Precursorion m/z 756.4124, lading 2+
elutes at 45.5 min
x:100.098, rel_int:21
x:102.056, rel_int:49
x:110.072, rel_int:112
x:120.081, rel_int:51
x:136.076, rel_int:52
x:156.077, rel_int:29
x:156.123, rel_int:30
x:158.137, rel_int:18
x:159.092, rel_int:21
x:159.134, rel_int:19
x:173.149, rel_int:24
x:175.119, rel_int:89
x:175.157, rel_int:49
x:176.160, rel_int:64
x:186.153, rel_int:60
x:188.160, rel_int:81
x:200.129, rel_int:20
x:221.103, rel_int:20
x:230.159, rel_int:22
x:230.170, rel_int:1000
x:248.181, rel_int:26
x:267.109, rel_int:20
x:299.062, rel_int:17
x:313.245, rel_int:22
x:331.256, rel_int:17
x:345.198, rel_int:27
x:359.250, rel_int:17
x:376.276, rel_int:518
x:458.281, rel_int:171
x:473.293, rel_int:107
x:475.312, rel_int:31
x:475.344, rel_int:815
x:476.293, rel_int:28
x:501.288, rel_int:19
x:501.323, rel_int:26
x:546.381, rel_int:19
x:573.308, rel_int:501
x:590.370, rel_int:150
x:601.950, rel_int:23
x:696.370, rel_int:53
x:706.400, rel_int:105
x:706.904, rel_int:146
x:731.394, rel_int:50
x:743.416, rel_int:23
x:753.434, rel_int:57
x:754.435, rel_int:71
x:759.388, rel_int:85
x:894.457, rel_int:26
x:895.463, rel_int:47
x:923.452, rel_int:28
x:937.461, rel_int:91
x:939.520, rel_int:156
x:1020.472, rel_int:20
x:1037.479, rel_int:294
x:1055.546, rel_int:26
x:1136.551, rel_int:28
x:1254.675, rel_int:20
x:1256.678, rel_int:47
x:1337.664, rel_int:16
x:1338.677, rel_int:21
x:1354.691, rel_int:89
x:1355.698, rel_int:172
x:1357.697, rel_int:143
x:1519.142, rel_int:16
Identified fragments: imm(Y) (136.076); imm(W) (159.092); whole tag (230.170); y1-NH3 (359.250); y1 (376.276); b1 (458.281); y2 (475.344); b2 (573.308); y3 (590.370); a3 (731.394); y4 (753.434); b3 (759.388); y5 (939.520); b5 (1037.479); b6 (1136.551)
Best match: [+229.1629]-K[+100.0160]DWYDVK[+229.1629]
How sure: probable, 90%
Other candidates: none
Modified residues: a TMT 6/10/11-plex tag on the N-terminus, succinylation on K1 and a TMT 6/10/11-plex tag on K7 | Error: +1.9 ppm | Measured neutral mass: 1510.810 Da | Order not fixed by the main ion series: none

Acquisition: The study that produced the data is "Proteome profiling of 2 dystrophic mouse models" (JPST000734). Material from Mus musculus was analysed. Peptides were generated by digestion with trypsin. Fragment spectra were generated by HCD and measured on Q Exactive.